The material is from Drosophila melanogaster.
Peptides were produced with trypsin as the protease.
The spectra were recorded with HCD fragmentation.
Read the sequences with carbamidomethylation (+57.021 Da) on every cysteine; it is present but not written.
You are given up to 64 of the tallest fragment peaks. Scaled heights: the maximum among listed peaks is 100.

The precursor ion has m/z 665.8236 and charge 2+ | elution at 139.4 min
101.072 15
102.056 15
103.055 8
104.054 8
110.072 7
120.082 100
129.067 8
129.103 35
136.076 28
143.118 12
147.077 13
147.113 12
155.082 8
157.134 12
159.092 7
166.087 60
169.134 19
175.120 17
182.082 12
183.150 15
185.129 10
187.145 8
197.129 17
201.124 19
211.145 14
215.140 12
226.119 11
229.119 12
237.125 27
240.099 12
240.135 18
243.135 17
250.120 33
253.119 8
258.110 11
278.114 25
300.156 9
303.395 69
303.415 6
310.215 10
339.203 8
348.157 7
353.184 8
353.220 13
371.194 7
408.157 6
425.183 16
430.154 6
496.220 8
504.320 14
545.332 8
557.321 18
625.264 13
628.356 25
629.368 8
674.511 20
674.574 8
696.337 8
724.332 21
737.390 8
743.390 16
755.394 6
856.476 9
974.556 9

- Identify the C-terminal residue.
  F, phenylalanine.

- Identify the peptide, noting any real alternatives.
    NYFAEVEQIAF | 99%

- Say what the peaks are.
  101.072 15 imm. Q
102.056 15 imm. E
103.055 8 ?
104.054 8 ?
110.072 7 ?
120.082 100 imm. F
129.067 8 ?
129.103 35 ?
136.076 28 imm. Y
143.118 12 ?
147.077 13 ?
147.113 12 ?
155.082 8 ?
157.134 12 ?
159.092 7 ?
166.087 60 y1
169.134 19 ?
175.120 17 ?
182.082 12 ?
183.150 15 ?
185.129 10 ?
187.145 8 ?
197.129 17 ?
201.124 19 ?
211.145 14 ?
215.140 12 ?
226.119 11 ?
229.119 12 ?
237.125 27 y2
240.099 12 ?
240.135 18 ?
243.135 17 ?
250.120 33 a2
253.119 8 ?
258.110 11 ?
278.114 25 b2
300.156 9 int AEV
303.395 69 ?
303.415 6 ?
310.215 10 ?
339.203 8 ?
348.157 7 int FAE
353.184 8 int EQI-H2O
353.220 13 ?
371.194 7 int EQI
408.157 6 b3-NH3
425.183 16 b3
430.154 6 ?
496.220 8 b4
504.320 14 ?
545.332 8 ?
557.321 18 ?
625.264 13 b5
628.356 25 ?
629.368 8 ?
674.511 20 ?
674.574 8 ?
696.337 8 a6
724.332 21 b6
737.390 8 ?
743.390 16 ?
755.394 6 ?
856.476 9 ?
974.556 9 ?

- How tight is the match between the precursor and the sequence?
  That is an error of +6.4 ppm, since the calculated m/z is 665.8193.

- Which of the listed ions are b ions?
  b2, b3, b4, b5 and b6.

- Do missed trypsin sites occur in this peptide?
  None present.